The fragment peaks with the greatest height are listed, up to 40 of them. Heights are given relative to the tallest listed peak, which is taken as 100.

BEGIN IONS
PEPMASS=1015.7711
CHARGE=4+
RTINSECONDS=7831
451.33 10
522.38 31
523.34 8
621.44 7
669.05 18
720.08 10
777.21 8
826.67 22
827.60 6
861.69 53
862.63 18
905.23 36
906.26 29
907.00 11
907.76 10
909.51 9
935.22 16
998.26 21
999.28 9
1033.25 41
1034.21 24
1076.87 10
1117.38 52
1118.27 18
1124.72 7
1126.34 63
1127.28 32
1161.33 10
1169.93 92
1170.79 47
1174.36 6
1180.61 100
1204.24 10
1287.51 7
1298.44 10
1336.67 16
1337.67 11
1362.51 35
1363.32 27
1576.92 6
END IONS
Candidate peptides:
1) (tmtpro)-K(tmtpro)YDFYINVC(cam)GPVSVSPC(cam)QPDSGAC(cam)QVAK(tmtpro) via the M+1 peak 60%
2) (tmtpro)-K(tmtpro)YDFYIN(deam)VC(cam)GPVSVSPC(cam)QPDSGAC(cam)QVAK(tmtpro) 15%
3) (tmtpro)-K(tmtpro)YDFYINVC(cam)GPVSVSPC(cam)Q(deam)PDSGAC(cam)QVAK(tmtpro) 10%
Protein: Cation-independent mannose-6-phosphate receptor (IGF2R, P11717)
Location: 656-683
Precursor neutral mass: 4059.055 Da (M+1 peak)
Peak identities for the leading candidate:
| m/z | ion |
|---|---|
| 451.33 | y1 |
| 522.38 | y2 |
| 621.44 | y3 |
| 909.51 | y5 |
| 1336.67 | y10 |
| 669.05 | y10++ |
| 861.69 | y13++ |
| 905.23 | y14++ |
| 998.26 | y16++ |
| 720.08 | b6++ |
| 777.21 | b7++ |
| 826.67 | b8++ |
| 935.22 | b10++ |
| 1033.25 | b12++ |
| 1076.87 | b13++ |
| 1126.34 | b14++ |
| 1169.93 | b15++ |
| 1298.44 | b17++ |
| 1362.51 | b18++ |
| 1117.38 | b14-H2O++ |
| 523.34 | y2 13C |
| 1337.67 | y10 13C |

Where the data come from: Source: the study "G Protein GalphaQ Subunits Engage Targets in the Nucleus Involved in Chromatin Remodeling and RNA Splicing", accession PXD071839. Organism(s): Homo sapiens. Experimental condition: strain: HEK293A; material: cells; extract: streptavidin pulldown of biotinylated proteins; multiplexed conditions: Galphaq(Q209L)-TurboID, Galphaq(wild type)-TurboID, TurboID-CaaX control. The proteins underwent trypsin digestion. The peptide ions were fragmented by CID; the mass spectrometer was Orbitrap Fusion. Fragment m/z values are accurate only to about 0.5.